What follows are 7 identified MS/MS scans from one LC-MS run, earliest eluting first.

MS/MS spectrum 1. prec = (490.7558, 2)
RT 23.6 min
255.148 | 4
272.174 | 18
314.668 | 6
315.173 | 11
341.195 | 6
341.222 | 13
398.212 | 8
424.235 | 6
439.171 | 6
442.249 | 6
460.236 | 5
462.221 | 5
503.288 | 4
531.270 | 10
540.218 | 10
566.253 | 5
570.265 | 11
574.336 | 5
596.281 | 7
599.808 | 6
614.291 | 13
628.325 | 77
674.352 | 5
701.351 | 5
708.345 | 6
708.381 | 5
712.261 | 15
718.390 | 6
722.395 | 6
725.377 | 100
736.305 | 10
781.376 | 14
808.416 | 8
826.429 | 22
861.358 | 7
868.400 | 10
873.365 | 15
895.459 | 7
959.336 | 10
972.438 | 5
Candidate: GPTPPAMGPR, high, 99%
Mods: none
Theoretical neutral mass: 979.4909 Da
Cleavages seen: 6 of 9
Source protein: MAP7 domain-containing protein 1 (MAP7D1, Q3KQU3)
Taxon: Homo sapiens
Annotated peaks:
255.148	y2-17
272.174	y2
314.668	y6(2+)
460.236	y4
531.270	y5
628.325	y6
708.345	y7-17
725.377	y7
808.416	y8-18
826.429	y8

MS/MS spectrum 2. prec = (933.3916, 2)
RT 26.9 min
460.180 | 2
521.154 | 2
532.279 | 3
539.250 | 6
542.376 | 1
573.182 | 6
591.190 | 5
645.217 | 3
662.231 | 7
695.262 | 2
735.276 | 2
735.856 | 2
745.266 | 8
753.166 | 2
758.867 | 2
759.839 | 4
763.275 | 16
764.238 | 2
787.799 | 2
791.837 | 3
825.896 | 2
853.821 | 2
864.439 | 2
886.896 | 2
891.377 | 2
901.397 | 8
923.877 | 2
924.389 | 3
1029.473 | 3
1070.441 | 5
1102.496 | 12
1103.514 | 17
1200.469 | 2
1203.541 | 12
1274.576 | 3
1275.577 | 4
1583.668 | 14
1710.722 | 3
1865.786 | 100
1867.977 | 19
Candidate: DSDDSAATPQDETVEER isolated at M+1, fairly high, 90%
Mods: none
Theoretical neutral mass: 1863.7606 Da
Cleavages seen: 4 of 16
Annotated peaks:
532.279	y4
573.182	b6-18
591.190	b6
662.231	b7
735.276	a8
745.266	b8-18
763.275	b8
923.877	precursor-18(2+)
924.389	precursor-17(2+)
1102.496	y9
1203.541	y10
1274.576	y11
1275.577	y11 isotope

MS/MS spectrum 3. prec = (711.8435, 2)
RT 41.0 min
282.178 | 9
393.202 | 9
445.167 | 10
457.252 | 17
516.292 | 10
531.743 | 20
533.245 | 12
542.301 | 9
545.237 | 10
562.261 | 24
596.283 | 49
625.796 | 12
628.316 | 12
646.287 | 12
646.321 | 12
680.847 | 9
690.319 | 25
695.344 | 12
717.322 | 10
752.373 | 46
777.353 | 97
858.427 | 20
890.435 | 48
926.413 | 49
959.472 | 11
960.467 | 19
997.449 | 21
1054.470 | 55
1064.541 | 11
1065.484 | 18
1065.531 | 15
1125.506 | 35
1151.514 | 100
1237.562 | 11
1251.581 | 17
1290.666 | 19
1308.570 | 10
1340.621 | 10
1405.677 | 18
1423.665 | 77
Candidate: TAVSC(+71.04)LSQNDWK, high, 99%
Mods: propionamide on C5
Theoretical neutral mass: 1421.6609 Da
Cleavages seen: 6 of 11
Source protein: DCN1-like protein 1 (DCUN1D1, Q96GG9)
Taxon: Homo sapiens
Annotated peaks:
445.167	internal-SQND
545.237	y4-17
562.261	y4
625.796	y10(2+)
628.316	b6-18
646.321	b6
690.319	y5
777.353	y6
890.435	y7
1151.514	y9

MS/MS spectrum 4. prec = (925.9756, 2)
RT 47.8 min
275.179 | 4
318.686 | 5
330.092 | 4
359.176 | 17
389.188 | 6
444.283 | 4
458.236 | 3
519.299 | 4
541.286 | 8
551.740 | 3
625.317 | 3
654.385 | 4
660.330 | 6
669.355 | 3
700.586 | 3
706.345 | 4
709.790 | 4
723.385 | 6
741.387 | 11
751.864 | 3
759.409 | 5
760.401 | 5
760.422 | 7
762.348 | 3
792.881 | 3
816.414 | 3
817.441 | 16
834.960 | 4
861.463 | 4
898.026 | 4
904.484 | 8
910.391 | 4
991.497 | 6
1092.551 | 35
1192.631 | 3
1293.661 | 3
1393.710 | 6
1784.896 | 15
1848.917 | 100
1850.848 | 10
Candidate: AC(+71.04)LVTTVTSSGPSQSTIK, fairly high, 90%
Mods: propionamide on C2
Theoretical neutral mass: 1849.9455 Da
Cleavages seen: 8 of 17
Source protein: WD repeat-containing protein 11 (WDR11, Q9BZH6)
Taxon: Homo sapiens
Annotated peaks:
359.176	b3
458.236	b4
541.286	b5-18
660.330	b6
741.387	b7-18
759.409	b7
760.422	y7
817.441	y8
904.484	y9
991.497	y10
1092.551	y11
1393.710	y14

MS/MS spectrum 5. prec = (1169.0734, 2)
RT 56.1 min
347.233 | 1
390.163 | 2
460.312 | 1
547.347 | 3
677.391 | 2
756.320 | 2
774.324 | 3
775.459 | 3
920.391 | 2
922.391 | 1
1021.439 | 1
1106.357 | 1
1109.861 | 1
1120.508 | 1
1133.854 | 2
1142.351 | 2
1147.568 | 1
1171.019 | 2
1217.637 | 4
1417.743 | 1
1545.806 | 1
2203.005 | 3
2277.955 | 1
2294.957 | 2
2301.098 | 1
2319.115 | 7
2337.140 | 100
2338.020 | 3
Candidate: SSGASSESVQTVNQAEVESLTVK, fairly high, 90%
Mods: none
Theoretical neutral mass: 2336.1343 Da
Cleavages seen: 9 of 22
Source protein: Oxidation resistance protein 1 (OXR1, Q8N573)
Taxon: Homo sapiens
Annotated peaks:
347.233	y3
390.163	b5
460.312	y4
547.347	y5
774.324	b9-18
775.459	y7
920.391	b10
1021.439	b11
1120.508	b12
1217.637	y11
1417.743	y13
1545.806	y14
2337.140	precursor

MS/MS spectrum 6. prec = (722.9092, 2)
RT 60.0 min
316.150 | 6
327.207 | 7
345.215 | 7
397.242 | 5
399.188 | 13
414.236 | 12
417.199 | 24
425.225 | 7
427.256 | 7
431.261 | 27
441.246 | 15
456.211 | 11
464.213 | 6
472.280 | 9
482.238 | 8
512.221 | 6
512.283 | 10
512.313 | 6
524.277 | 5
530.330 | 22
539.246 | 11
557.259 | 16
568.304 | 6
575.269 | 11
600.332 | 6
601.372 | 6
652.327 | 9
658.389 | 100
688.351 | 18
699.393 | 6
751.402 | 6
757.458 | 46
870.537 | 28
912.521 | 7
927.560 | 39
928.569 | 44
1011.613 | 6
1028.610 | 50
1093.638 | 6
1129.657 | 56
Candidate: DTVTTGLVGAVNVAK, high, 99%
Mods: none
Theoretical neutral mass: 1443.7933 Da
Cleavages seen: 9 of 14
Source protein: Perilipin-4 (PLIN4, Q96Q06)
Taxon: Homo sapiens
Annotated peaks:
316.150	b3
399.188	b4-18
414.236	y4-17
417.199	b4
427.256	y9-17(2+)
431.261	y4
530.330	y5
557.259	b6-18
575.269	b6
601.372	y6
658.389	y7
688.351	b7
757.458	y8
870.537	y9
927.560	y10
928.569	y10 isotope
1028.610	y11
1129.657	y12

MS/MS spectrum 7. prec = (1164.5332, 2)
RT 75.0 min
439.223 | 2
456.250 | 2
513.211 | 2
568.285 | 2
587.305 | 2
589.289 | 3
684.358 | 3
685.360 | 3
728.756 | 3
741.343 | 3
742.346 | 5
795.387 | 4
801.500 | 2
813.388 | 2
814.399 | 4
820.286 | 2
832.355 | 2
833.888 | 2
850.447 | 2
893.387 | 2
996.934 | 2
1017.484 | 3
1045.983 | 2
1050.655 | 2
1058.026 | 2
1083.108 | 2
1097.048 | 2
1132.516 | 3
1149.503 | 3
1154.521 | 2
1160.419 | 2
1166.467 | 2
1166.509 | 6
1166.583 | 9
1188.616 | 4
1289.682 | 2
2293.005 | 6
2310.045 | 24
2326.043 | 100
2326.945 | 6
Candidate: TATSLDLEWDNSEAEVQEYK, fairly high, 90%
Mods: none
Theoretical neutral mass: 2327.0441 Da
Cleavages seen: 5 of 19
Source protein: Tenascin-R (TNR, Q92752)
Taxon: Homo sapiens
Annotated peaks:
439.223	y3
456.250	b5-18
589.289	b6
684.358	b7-18
795.387	y6
813.388	b8-18
1017.484	b9
1132.516	b10

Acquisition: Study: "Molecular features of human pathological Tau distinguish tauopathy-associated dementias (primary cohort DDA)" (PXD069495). The sample originates from Homo sapiens. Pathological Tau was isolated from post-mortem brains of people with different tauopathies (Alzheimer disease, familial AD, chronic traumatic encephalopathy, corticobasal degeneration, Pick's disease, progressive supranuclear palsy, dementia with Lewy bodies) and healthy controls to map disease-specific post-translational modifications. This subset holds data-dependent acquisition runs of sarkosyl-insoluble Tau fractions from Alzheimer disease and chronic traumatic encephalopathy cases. The sample: material: cerebral cortex; clinical group: Alzheimer disease; extract: sarkosyl-insoluble fraction. Cleavage enzyme: trypsin. Instrument of acquisition: timsTOF Pro.